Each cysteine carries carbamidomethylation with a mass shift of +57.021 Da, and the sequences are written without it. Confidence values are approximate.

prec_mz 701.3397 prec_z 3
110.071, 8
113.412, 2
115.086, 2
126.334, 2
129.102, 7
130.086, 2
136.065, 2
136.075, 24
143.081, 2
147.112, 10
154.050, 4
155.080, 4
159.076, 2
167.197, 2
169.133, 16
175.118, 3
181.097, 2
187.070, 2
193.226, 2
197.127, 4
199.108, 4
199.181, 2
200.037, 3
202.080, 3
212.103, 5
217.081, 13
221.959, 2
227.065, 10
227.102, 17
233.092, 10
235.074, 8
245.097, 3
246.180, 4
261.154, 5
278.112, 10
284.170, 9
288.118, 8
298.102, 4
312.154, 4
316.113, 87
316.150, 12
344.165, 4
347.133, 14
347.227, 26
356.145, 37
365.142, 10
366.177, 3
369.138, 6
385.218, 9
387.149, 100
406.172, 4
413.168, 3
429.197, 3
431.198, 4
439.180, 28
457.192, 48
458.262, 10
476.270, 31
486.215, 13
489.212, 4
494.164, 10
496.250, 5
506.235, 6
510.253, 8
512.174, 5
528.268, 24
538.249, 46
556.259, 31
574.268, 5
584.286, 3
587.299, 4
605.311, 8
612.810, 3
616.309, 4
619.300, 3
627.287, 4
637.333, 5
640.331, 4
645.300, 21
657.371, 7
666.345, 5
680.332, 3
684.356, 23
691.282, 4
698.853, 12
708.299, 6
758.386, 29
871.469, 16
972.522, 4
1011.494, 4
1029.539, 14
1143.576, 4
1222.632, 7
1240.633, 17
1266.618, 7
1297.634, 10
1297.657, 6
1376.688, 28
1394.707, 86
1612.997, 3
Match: YNSM(+15.99)PVPGPNGTILMETHK (prob. 99%)
Formula: C91H144N24O29S2; Calculated mass: 2100.9972 Da; Bond coverage: 15 of 18; Observed mass: 2100.997 Da
Ion assignments: 1394.707 y13, 758.386 y6, 1376.688 y13-H2O, 136.075 Y immonium, 645.300 y5, 1240.633 y11, 871.469 y7, 347.133 b3-H2O, 1029.539 y9, 278.112 b2, 494.164 b4-H2O, 365.142 b3, 147.112 y1, 385.218 y3, 284.170 y2, 110.071 H immonium, 1222.632 y11-H2O, 129.102 y1-H2O, 1297.657 y12, 708.299 b6, 496.250 y4-H2O, 512.174 b4, 1143.576 y10, 344.165 internal-M(+15.99)PV, 691.282 b6-NH3, 972.522 y8, 640.331 y12-H2O^2, 627.287 y5-H2O, 366.177 internal-PGPN, 130.086 y1-NH3

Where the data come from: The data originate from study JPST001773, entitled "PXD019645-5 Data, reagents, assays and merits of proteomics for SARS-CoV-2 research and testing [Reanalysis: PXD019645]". Enzyme: trypsin. Recorded on Orbitrap Fusion Lumos.